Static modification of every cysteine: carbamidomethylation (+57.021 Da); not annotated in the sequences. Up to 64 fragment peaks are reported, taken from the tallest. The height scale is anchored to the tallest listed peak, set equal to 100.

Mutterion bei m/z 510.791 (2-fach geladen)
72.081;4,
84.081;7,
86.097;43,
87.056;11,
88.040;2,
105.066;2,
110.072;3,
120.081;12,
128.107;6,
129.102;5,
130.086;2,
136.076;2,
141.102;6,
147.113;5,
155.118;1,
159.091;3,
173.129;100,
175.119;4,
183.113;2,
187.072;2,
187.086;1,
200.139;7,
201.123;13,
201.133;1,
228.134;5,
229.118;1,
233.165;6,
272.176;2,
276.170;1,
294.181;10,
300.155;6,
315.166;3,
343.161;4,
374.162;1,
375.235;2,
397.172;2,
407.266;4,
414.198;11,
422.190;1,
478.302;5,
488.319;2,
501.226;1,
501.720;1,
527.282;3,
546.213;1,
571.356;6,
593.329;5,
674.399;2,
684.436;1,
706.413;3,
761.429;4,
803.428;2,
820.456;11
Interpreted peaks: 84.081 = immonium K-NH3, 86.097 = immonium L/I, 87.056 = immonium N, 88.040 = immonium D, 120.081 = immonium F, 129.102 = y1-H2O, 130.086 = y1-NH3, 147.113 = y1, 173.129 = a2, 183.113 = b2-H2O, 187.072 = internal DA, 200.139 = internal IN-CO, 201.123 = b2, 228.134 = internal IN, 229.118 = internal ID, 276.170 = y2-H2O, 294.181 = y2, 300.155 = internal IDA, 315.166 = b3, 343.161 = internal NID, 407.266 = y3, 414.198 = internal NIDA, 478.302 = y4, 593.329 = y5, 706.413 = y6, 803.428 = y7-NH3, 820.456 = y7
Top candidate: SINIDALFK
How sure: confident, 99%
Modifications: none; Molecular formula: C47H77N11O14; Share of listed intensity explained: 81%; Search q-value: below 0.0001; Protein match: Transmembrane BAX inhibitor motif-containing protein 6 (tegt, A0A8C4IIU1); Position in protein: 7-15; Organism: Dicentrarchus labrax

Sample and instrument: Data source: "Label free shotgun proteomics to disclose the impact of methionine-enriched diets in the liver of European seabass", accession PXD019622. In terms of species, the sample is from Dicentrarchus labrax. Conditions of this sample: material: liver; time: 85 days of feeding. The proteins had been digested by trypsin. Spectra were acquired on Q Exactive.